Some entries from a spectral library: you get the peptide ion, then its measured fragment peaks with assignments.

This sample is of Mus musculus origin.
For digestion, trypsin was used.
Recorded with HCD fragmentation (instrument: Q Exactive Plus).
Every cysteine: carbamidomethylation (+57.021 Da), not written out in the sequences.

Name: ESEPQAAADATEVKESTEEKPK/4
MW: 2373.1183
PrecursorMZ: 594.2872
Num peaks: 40
181.060 10
199.071 18 b2-H2O+
226.118 54 internal-PQ
226.153 12 y2-H2O+
242.150 10 y4-H2O++
244.165 49 y2+
257.139 50
285.134 80
297.155 18 internal-PQA
337.150 11
366.192 25
372.260 13 y3+
384.202 13
501.304 13 y4+
538.287 15 y9++
554.256 13 internal-PQAAAD
571.232 10 b5+
585.822 10
587.819 18 y10++
621.319 12
624.261 19 b6-H2O+
642.271 19 b6+
652.339 11 y11++
677.006 15 y19+++
702.864 31 y12++
704.328 10
734.405 15
738.384 26 y13++
795.895 36 y14++
805.440 44
818.425 23 y7+
831.415 41 y15++
866.934 17 y16++
902.451 22 y17++
904.509 100
933.486 16
945.471 47
947.467 34 y8+
1051.577 46
1075.564 21 y9+
Confidence in the match: 0.99

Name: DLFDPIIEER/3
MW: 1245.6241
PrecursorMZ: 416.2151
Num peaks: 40
87.100 7
97.732 4
110.071 13
112.087 4 immonium R-NH3
115.086 4
116.070 8
120.081 70 immonium F
123.080 4
129.102 46
136.075 12
141.101 6
147.112 8
158.092 12 y1-NH3+
175.118 45 y1+
183.112 8
183.149 36 internal-PI-CO
199.180 7
201.123 93 a2+
211.143 9 internal-PI
213.087 14 internal-DP
217.097 9
229.117 29 b2+
235.107 30 internal-FD-CO
263.102 10 internal-FD
269.125 7
287.134 9 y2-NH3+
304.161 49 y2+
326.170 7 internal-DPI
328.113 6
376.185 8 b3+
378.241 4
418.993 7
433.203 48 y3+
491.212 10 b4+
501.233 8
546.286 100 y4+
588.266 8 b5+
627.381 30
659.369 8 y5+
756.420 15 y6+
Confidence in the match: 0.99

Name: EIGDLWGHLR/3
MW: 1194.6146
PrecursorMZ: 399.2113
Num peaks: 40
84.045 11 immonium E-H2O
84.081 13
86.097 81 immonium L/I
110.071 9 immonium H
120.081 100
129.066 14
129.102 15
130.086 8
147.112 18
159.091 20 immonium W
175.119 9 y1+
183.148 5
197.128 36
199.180 5
211.143 6
215.138 14 a2+
225.122 8 b2-H2O+
242.150 10
243.133 7 b2+
257.161 7
258.143 11
260.196 11
267.148 18
275.170 7
277.117 10
285.134 23
299.699 6
326.171 12 y5-NH3++
373.279 5
388.254 13
390.201 11
425.259 5 y3+
482.282 38 y4+
484.313 6
501.337 8
502.321 14
580.321 12
598.331 7
649.389 18
668.362 24 y5+
Confidence in the match: 0.99